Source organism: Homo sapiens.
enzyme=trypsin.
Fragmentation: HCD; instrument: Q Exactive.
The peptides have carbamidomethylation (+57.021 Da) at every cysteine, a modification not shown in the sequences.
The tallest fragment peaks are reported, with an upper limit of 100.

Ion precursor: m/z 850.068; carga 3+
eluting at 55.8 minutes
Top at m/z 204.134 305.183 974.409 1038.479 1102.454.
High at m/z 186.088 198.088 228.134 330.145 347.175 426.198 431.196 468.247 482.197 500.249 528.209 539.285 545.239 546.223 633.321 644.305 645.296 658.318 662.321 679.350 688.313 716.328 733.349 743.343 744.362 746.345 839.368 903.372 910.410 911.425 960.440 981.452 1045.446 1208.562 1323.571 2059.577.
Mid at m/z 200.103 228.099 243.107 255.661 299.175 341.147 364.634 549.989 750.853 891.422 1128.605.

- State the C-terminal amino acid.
  Lysine (K)

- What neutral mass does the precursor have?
  Result 2547.182 Da; calc: (m/z − 1.00728) × 3.

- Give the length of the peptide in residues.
  Residues: 26.

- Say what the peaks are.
  - y(11), 1102.454
- y(3), 305.183
- y(2), 204.134
- y(9), 974.409
- y(9)-64, 910.410
- y(8), 903.372
- y(5), 539.285
- y(4), 468.247
- y(8)-64, 839.368
- b(6)-18, 644.305
- y(7), 743.343
- b(3), 347.175
- b(6)-17, 645.296
- y(10), 1045.446
- int. GQ, 186.088
- b(3)-17, 330.145
- b(5)-18, 545.239
- int. GLG, 228.134
- b(5)-17, 546.223
- b(10)-18, 960.440
- b(6), 662.321
- y(10)-64, 981.452
- b(4)-17, 431.196
- b(7), 733.349
- b(7)-17, 716.328
- b(9), 891.422
- b(2), 200.103
- int. GQG, 243.107

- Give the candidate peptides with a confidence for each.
  QAFTDVATGSLGQGLGAACGM(ox)AYTGK (99%)